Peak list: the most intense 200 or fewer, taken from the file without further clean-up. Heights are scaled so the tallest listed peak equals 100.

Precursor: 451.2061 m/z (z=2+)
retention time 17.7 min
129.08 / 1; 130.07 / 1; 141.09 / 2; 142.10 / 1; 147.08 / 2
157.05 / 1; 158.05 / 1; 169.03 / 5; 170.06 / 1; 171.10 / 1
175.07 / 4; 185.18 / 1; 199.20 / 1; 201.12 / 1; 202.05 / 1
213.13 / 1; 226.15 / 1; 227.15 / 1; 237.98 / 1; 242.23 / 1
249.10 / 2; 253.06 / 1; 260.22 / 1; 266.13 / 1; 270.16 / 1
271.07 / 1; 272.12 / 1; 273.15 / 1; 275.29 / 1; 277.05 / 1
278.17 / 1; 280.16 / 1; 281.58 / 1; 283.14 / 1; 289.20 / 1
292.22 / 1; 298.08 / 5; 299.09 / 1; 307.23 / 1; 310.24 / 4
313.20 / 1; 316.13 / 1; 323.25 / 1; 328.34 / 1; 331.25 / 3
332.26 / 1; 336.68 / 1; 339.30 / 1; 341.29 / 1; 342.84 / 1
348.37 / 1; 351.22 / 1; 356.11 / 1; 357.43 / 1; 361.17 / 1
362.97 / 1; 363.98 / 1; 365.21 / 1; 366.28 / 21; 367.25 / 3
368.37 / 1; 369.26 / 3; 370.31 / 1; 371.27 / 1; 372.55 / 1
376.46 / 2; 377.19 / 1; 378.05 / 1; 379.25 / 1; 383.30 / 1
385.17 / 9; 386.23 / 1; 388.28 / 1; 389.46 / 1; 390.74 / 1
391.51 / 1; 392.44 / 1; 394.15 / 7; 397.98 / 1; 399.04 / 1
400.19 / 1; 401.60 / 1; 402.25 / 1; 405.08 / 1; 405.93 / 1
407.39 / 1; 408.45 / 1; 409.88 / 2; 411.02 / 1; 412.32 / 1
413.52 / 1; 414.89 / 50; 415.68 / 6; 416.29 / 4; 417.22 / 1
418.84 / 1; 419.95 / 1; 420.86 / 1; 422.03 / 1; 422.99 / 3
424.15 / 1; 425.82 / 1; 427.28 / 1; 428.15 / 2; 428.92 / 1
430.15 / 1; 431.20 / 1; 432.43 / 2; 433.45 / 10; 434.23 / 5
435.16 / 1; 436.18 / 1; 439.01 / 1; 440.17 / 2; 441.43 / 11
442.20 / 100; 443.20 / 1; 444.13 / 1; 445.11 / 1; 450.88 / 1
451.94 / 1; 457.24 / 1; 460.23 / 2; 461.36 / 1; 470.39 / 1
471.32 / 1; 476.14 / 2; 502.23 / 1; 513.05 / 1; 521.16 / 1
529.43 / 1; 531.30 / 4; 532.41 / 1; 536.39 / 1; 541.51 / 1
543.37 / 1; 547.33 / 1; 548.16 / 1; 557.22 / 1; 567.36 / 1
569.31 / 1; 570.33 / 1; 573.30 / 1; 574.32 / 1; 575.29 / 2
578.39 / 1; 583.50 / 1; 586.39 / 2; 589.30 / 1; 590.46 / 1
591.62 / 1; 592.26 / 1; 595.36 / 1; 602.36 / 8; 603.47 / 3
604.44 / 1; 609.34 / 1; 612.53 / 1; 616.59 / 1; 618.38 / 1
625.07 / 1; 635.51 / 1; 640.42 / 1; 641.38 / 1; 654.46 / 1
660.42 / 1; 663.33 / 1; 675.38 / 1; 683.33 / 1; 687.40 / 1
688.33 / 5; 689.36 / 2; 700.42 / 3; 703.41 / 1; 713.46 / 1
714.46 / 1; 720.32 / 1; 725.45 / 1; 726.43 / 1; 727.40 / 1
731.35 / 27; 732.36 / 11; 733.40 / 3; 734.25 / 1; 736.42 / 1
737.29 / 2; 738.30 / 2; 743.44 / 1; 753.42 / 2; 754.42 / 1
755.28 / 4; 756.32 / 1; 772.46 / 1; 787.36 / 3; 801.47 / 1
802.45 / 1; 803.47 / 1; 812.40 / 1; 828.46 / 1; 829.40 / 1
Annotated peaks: 147.08 -> y1 +K | 310.24 -> y2 +Y | 586.39 -> y4 +EF | 700.42 -> y5 +N | 787.36 -> y6 +S | 422.99 -> y7++ +G | 755.28 -> b7 | 385.17 -> y6-H2O++ | 298.08 -> b4-H2O | 442.20 -> precursor-H2O++ | 756.32 -> b7 13C
Proposed sequence: GGSNEFYK - 99%
Elemental formula: C40H56N10O14
Mass error: -0.1 ppm
Explained intensity: 30%
Measured neutral mass: 900.398 Da
Residues the ladder does not order: E5-F6

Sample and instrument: Sample conditions: run type: fraction series; organism: Methanosaeta and Candidatus Velamenicoccus archaeovorus (enrichment culture); material: cells; medium: methanogenic medium with limonene as carbon source; extract: 10 000 S pellet (10kS cells); fraction: gel slice 02. Digestion: trypsin. The fragmentation method was CID, and the measurements were made on LTQ Orbitrap Velos. Fragment m/z values are accurate only to about 0.5.